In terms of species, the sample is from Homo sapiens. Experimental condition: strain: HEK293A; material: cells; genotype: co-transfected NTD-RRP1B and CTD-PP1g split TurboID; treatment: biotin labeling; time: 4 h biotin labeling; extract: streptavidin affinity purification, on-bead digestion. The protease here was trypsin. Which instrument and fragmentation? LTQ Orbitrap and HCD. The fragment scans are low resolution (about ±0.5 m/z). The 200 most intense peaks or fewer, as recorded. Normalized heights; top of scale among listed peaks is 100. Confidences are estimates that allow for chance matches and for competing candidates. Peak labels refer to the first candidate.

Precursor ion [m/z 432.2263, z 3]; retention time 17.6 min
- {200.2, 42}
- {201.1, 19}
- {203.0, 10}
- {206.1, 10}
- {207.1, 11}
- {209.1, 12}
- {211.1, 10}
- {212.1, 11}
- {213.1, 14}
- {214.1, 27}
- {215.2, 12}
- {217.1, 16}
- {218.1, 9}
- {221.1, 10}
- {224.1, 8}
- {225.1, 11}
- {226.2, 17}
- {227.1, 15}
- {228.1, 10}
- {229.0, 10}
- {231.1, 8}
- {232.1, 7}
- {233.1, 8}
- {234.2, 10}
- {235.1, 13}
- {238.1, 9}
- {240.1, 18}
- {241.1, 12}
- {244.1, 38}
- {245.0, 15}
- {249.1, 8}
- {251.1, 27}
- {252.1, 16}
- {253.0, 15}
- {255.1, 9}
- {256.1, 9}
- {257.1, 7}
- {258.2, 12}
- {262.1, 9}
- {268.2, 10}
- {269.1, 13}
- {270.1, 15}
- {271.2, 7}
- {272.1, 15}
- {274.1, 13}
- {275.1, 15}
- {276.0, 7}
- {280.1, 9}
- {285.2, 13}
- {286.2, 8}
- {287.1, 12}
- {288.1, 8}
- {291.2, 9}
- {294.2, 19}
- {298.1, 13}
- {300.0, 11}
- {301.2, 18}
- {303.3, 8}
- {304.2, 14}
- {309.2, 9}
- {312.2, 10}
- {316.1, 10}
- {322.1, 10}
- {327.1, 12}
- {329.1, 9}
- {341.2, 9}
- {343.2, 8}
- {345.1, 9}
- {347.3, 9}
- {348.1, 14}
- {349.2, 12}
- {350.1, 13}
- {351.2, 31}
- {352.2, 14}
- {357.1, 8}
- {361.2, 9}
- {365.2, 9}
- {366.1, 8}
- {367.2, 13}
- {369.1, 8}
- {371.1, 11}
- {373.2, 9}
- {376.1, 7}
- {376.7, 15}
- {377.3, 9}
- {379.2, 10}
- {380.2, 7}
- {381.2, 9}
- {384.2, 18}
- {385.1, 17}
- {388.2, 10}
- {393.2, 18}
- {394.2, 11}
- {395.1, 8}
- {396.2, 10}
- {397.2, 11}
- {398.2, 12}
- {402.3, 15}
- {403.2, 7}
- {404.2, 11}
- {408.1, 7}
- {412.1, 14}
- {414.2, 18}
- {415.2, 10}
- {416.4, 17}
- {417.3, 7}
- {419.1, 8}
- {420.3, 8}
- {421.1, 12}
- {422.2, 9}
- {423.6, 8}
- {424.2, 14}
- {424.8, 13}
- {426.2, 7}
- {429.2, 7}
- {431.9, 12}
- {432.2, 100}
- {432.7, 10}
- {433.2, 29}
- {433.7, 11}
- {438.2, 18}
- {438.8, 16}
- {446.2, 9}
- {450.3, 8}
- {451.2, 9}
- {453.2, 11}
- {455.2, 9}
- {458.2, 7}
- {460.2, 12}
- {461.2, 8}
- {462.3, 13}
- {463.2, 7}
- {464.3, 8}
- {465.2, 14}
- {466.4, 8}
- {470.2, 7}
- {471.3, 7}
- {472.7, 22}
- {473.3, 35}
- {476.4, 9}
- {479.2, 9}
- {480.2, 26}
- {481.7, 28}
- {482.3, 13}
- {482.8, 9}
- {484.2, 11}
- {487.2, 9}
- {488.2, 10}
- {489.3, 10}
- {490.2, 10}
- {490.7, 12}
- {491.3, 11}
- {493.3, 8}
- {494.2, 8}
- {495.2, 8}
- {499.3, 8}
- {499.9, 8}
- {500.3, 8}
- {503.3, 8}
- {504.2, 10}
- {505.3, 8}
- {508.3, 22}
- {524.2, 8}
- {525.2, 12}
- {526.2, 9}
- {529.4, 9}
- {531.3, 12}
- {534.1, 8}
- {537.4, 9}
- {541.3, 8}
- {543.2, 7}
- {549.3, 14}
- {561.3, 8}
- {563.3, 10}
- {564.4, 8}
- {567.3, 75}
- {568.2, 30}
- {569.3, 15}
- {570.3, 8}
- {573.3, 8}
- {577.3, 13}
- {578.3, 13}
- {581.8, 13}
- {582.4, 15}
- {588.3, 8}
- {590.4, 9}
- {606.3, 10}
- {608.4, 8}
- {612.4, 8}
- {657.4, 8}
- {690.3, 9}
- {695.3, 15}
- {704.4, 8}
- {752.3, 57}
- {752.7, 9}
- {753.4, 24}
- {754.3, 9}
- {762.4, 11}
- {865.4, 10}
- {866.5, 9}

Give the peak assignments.
567.3 = y5 | 752.3 = y7 | 351.2 = y3 | 568.2 = y5+i | 480.2 = y4 | 294.2 = y2 | 695.3 = y6 | 865.4 = y8 | 543.2 = b5

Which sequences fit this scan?
ESVNLGKSEGFK
Confidence: 99%